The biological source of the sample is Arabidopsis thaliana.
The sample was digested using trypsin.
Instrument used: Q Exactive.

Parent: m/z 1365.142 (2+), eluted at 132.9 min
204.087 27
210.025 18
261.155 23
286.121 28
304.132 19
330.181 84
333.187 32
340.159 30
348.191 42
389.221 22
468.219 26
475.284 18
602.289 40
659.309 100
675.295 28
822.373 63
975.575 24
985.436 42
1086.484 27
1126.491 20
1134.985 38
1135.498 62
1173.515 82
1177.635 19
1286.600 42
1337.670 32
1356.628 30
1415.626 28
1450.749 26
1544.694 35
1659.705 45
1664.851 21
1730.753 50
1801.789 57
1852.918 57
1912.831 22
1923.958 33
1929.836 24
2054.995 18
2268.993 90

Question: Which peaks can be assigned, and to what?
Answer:
- 330.181: b3-H2O
- 333.187: y3
- 340.159: PNQ internal
- 348.191: b3
- 468.219: PNQQ internal
- 602.289: y6
- 659.309: y7
- 822.373: y8
- 985.436: y9
- 1086.484: y10
- 1126.491: y21-NH3^2
- 1173.515: y11
- 1286.600: y12
- 1356.628: p-NH3^2
- 1544.694: y14
- 1659.705: y15
- 1730.753: y16
- 1801.789: y17
- 1912.831: y18-NH3
- 1929.836: y18
- 2268.993: y21

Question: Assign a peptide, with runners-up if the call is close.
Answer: FSLLPNQQAADEEISTYYGPGDASR
ID confidence: firm, 99%
Runners-up: none close

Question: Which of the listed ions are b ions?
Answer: b3.

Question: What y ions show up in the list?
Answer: y3, y6, y7, y8, y9, y10, y11, y12, y14, y15, y16, y17, y18 and y21.

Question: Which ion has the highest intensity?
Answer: m/z: 659.309 | Ion: y7 | Description: the last 7 residues (GPGDASR), charge 1+

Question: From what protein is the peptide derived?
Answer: Potassium transporter 3 (POT3, Q9FE38), residues 98 to 122 (shared; other genes: 1).